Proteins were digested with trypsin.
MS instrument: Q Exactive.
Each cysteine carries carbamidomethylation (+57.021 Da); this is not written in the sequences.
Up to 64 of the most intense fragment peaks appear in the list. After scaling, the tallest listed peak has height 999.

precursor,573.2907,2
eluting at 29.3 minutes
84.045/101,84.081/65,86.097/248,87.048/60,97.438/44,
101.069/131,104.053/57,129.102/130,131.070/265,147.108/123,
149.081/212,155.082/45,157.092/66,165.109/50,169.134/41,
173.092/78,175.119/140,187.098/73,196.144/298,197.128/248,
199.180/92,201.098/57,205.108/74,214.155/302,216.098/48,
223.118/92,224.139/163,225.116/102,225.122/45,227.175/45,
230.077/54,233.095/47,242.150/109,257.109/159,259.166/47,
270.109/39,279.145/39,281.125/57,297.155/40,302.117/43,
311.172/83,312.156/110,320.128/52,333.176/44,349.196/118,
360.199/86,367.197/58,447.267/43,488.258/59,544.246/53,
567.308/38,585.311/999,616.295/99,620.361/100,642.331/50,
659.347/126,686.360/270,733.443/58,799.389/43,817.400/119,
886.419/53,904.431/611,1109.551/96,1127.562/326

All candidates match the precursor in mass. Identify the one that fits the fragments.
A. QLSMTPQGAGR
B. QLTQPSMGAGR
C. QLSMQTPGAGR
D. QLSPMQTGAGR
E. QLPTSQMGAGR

Selected: A, QLSMTPQGAGR. How many b and y ions does each candidate match? 8 for A, 4 for B, 6 for C, 5 for D and 4 for E.

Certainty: 99%
Fragment matches:
| m/z | ion |
|---|---|
| 175.119 | y1 |
| 360.199 | y4 |
| 488.258 | y5 |
| 585.311 | y6 |
| 686.360 | y7 |
| 817.400 | y8 |
| 904.431 | y9 |
| 242.150 | b2 |
| 799.389 | y8-H2O |
| 886.419 | y9-H2O |
| 224.139 | b2-H2O |
| 225.122 | b2-NH3 |
| 311.172 | b3-H2O |
| 312.156 | b3-NH3 |
| 544.246 | b5-NH3 |
| 101.069 | a1 |
| 214.155 | a2 |
| 233.095 | internal MT |
| 302.117 | internal SMT-H2O |
| 320.128 | internal SMT |
| 84.045 | imm Q-NH3 |
| 86.097 | imm L/I |
| 104.053 | imm M |